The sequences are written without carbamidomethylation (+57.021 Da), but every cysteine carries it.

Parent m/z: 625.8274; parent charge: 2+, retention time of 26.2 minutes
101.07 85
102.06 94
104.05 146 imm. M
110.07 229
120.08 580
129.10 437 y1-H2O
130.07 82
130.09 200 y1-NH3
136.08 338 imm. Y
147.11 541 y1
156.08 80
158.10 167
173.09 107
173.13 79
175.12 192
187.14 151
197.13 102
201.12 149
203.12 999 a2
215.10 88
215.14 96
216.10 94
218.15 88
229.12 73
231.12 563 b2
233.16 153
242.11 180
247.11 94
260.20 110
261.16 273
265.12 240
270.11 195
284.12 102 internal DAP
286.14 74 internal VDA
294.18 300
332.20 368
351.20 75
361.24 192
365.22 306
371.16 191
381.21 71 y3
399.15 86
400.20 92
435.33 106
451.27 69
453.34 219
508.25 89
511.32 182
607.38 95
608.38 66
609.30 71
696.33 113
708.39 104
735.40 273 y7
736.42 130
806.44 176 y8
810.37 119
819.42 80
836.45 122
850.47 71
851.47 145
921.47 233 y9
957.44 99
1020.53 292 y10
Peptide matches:
* MVVDAPASVAYK | 98%
Cleavages seen: 6 of 11
Stretches of unproven order: M1-V2, P6-V9, A10-Y11

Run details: The biological material was derived from Arabidopsis thaliana. Digestion of the proteins employed trypsin. Peptides were fragmented with HCD and the spectra were recorded on LTQ.